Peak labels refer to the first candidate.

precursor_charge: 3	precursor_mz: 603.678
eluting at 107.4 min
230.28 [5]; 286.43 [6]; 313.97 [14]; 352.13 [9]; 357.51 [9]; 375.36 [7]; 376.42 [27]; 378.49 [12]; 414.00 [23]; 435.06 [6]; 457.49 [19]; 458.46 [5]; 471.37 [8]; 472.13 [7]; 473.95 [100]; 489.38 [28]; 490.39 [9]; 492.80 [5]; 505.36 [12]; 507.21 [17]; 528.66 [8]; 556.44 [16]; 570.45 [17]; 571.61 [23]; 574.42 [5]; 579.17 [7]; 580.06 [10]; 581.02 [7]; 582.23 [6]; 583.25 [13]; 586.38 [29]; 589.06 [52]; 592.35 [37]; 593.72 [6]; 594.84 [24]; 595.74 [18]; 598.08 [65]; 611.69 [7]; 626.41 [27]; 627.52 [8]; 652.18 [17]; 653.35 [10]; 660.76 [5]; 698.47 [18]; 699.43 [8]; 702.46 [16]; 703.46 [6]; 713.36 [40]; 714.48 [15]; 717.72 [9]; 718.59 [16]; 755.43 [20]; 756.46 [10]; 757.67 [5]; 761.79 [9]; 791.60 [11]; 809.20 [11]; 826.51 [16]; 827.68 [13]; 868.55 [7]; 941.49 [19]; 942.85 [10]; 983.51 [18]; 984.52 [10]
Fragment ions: y3 (375.36), y4 (489.38), y5 (626.41), y6 (713.36), y7 (826.51), y8 (941.49), y10^2 (556.44), b3 (570.45), b4 (698.47), b5 (755.43), b6 (868.55), b9^2 (592.35), b12^2 (761.79), b13-H2O^2 (809.20), y7^2 or y11^3 (414.00), y8^2 or y4-H2O (471.37), p-H2O^3 (598.08), y4+i (490.39), y5+i (627.52), b4+i (699.43), y6+i (714.48), b5+i (756.46)
Sequence: (tmt)-VQLQGLDLSHNSLR
Estimated probability: 99%
Formula: C75[13C]4H134N23[15N]O24
Bond coverage: 10 of 13
Observed mass: 1808.012 Da

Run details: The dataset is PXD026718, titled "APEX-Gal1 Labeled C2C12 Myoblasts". Taxon: Mus musculus. Recorded for this sample: strain: C2C12; material: myoblast cells; treatment: APEX-galectin-1 proximity labeling; extract: streptavidin enrichment of biotinylated proteins. The peptides come from proteins digested with trypsin. Fragment spectra were generated by CID and measured on Orbitrap Fusion. Fragment tolerance: 0.5 m/z.